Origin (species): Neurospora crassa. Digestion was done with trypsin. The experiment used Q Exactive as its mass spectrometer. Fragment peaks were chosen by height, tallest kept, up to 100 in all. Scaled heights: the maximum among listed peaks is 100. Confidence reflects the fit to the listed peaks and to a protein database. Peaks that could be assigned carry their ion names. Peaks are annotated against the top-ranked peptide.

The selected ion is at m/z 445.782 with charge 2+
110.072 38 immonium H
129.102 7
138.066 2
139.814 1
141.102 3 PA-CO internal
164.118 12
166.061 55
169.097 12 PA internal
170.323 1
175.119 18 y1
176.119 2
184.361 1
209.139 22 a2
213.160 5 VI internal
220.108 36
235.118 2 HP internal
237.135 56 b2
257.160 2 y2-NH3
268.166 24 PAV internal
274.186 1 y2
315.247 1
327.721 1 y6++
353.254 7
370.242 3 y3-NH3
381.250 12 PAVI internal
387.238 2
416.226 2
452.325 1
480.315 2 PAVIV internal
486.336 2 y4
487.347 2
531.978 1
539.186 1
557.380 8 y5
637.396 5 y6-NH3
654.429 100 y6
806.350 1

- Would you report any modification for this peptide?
  No, none.

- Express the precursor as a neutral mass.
  Result 889.549 Da; calc: (m/z − 1.00728) × 2.

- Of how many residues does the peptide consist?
  Peptide length = 8 residues.

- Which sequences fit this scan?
  1. VHPAVIVR	secure

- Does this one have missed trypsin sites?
  No, none.

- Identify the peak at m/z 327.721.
  m/z: 327.721 | Ion: y6++ | Description: the last 6 residues (PAVIVR), charge 2+

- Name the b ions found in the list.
  b2.